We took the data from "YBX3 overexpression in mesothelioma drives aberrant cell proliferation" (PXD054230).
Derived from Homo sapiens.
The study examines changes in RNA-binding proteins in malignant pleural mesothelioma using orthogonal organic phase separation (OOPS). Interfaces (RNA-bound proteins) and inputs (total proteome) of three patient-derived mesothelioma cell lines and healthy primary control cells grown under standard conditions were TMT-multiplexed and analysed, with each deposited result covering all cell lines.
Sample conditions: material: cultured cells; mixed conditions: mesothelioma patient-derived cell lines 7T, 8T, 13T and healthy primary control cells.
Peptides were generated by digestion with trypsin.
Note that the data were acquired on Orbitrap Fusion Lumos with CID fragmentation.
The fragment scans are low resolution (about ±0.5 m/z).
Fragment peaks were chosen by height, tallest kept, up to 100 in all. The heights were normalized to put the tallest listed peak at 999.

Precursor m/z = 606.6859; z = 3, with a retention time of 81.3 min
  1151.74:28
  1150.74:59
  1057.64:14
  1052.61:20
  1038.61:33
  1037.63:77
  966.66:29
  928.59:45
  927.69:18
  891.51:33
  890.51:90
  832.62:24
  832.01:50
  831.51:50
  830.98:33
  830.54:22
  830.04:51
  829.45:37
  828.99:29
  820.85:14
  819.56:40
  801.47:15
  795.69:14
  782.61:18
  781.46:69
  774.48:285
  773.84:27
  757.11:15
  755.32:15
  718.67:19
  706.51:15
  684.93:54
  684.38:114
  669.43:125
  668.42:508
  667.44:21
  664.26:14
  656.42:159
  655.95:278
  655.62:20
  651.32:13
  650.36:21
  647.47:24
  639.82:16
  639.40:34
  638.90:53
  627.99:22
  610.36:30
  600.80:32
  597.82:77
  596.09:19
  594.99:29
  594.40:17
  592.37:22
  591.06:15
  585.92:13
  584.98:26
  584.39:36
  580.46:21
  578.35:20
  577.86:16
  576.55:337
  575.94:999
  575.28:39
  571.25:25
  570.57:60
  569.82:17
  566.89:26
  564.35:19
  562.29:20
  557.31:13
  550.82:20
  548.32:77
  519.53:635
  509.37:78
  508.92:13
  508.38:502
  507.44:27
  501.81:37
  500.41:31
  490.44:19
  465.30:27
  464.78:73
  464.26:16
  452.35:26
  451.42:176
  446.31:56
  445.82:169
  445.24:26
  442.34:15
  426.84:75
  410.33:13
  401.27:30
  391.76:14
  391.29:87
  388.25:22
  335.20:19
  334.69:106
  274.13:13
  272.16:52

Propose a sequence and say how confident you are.
(+304.21)-VQSSIAFLC(+57.02)GK(+304.21) (0.99)

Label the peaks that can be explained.
ion	m/z
y1	451.42
y2	508.38
y3	668.42
y3²⁺	334.69
y4	781.46
y4²⁺	391.29
y5	928.59
y5²⁺	464.78
y6²⁺	500.41
b5	819.56
b6	890.51
b6²⁺	445.82
b7	1037.63
b7²⁺	519.53
b8	1150.74
b8²⁺	575.94
b9²⁺	655.95
b10²⁺	684.38
y3-H2O	650.36
y1 13C	452.35
y3 13C	669.43
y4 13C	782.61
b6 13C	891.51
b7 13C	1038.61
b8 13C	1151.74